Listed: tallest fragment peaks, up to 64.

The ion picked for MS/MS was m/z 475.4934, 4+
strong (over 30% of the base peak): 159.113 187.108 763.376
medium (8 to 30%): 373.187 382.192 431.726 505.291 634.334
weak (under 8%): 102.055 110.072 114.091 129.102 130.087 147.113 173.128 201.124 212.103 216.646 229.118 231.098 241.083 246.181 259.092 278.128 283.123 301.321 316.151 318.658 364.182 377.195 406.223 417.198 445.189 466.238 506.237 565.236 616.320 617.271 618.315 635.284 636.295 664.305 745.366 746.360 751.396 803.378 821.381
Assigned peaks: 147.113 (y1+ +K); 246.181 (y2+ +V); 751.396 (y6+); 565.236 (b6+); 283.123 (b6++); 664.305 (b7+ +V); 129.102 (y1-H2O+); 130.087 (y1-NH3+); 102.055 (imm E); 110.072 (imm H)
Matches:
* PESHGGVPIHHYQVDVK (90%)
Precursor error: +0.5 ppm
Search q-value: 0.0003
Protein match: Neural cell adhesion molecule 2 (Ncam2, O35136)
Location: 519-535
Protein's organism: Mus musculus
Observed mass: 1897.944 Da
Stretches of unproven order: P1-G6, P8-H11, Y12-D15

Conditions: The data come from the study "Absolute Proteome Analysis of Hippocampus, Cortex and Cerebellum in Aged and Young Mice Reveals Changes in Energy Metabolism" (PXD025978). Species sampled: Mus musculus. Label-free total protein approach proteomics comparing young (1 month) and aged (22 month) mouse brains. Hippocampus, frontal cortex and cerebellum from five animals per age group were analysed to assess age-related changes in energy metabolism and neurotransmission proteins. Recorded for this sample: strain: C57BL/10J; extract: SDS lysate, MED FASP LysC and trypsin digest. Proteins were proteolysed with trypsin. Acquired on Q Exactive HF with HCD.